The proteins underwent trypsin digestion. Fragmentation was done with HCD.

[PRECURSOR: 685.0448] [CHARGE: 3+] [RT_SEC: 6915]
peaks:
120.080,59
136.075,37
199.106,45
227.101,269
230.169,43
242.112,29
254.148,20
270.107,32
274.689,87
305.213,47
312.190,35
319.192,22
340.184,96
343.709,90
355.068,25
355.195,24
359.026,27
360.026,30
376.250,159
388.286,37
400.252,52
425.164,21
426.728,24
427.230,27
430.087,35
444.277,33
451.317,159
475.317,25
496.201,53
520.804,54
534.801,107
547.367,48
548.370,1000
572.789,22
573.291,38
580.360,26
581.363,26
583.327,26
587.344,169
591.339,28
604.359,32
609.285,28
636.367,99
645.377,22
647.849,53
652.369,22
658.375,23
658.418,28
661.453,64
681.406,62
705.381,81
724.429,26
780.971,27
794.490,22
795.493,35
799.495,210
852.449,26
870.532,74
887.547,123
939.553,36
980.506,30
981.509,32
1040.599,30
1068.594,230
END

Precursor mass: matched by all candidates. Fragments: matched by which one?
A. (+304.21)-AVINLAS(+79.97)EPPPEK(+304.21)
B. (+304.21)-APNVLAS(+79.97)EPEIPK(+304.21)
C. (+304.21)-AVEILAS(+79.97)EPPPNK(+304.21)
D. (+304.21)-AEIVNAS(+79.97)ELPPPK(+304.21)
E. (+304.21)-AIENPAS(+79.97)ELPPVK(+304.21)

Option B, (+304.21)-APNVLAS(+79.97)EPEIPK(+304.21).

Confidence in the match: near certain
Matched peaks: int EP-CO at 199.106, int EP at 227.101, y_2(2+) at 274.689, cleaved tag at 305.213, int PEI at 340.184, b_1 at 376.250, y_5(2+) at 444.277, y_1 at 451.317, y_2 at 548.370, b_3 at 587.344, y_3 at 661.453, b_5 at 799.495, b_6 at 870.532, y_5 at 887.547, b_7-H3PO4 at 939.553, b_8-H3PO4 at 1068.594